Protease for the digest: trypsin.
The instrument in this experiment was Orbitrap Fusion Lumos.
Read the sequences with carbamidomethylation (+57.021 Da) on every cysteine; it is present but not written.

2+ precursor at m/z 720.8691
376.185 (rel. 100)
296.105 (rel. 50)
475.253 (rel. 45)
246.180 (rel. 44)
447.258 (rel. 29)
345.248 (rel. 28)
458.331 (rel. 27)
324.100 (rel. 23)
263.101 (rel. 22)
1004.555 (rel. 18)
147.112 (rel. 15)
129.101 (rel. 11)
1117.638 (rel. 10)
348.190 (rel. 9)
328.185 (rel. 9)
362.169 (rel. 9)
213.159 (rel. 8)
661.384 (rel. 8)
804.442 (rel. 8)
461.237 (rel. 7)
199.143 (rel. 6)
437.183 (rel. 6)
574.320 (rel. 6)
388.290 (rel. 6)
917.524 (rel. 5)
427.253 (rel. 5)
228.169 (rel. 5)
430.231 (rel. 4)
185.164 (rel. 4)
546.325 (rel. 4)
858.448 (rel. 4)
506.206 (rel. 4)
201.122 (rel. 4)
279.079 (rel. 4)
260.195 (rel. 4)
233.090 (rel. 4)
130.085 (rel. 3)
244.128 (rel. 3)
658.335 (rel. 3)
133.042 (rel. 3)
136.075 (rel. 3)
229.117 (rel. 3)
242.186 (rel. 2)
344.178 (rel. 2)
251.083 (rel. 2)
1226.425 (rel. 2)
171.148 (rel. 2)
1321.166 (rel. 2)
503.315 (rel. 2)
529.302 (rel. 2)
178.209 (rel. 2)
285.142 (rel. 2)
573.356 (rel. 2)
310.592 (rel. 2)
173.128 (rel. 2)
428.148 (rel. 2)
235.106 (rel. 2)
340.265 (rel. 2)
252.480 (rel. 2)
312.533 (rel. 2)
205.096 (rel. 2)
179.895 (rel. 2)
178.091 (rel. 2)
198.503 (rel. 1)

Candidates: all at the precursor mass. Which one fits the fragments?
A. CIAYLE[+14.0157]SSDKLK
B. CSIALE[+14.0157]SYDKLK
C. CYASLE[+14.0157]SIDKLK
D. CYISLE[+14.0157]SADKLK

D.

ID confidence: 0.90
Ion assignments: 147.112 [y1 +K]; 260.195 [y2 +L]; 388.290 [y3 +K]; 503.315 [y4 +D]; 661.384 [y6 +SA]; 804.442 [y7 +E[+14.0157]]; 917.524 [y8 +L]; 1004.555 [y9 +S]; 1117.638 [y10 +I]; 324.100 [b2 +CY]; 437.183 [b3 +I]; 129.101 [y1-H2O]; 130.085 [y1-NH3]; 242.186 [y2-H2O]; 506.206 [b4-H2O]; 133.042 [a1]; 296.105 [a2]; 344.178 [int SLE[+14.0157]]; 136.075 [imm. Y]